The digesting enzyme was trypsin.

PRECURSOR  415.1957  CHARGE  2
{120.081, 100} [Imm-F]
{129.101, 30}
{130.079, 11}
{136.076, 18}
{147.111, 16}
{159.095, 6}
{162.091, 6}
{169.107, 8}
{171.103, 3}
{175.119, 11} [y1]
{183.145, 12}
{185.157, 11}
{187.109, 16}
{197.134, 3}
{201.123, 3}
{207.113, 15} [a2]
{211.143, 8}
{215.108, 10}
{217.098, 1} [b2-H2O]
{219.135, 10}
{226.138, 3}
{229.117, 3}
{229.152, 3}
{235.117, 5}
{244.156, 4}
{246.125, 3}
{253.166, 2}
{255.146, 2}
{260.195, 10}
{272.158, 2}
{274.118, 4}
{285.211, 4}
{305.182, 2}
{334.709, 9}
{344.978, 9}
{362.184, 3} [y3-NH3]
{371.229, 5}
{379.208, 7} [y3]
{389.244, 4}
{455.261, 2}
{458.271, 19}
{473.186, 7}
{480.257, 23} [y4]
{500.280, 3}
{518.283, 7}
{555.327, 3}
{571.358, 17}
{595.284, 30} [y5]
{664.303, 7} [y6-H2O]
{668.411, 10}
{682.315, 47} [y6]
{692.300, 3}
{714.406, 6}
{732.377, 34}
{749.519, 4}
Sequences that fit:
1) FSDTFGR 0.99
Formula: C37H52N10O12
Monoisotopic mass: 828.3766 Da
Error: +0.3 ppm
Cleavages seen: 5 of 6
Precursor neutral mass: 828.377 Da
Specificity: one end was not made by the enzyme
Residues the ladder does not order: F5-G6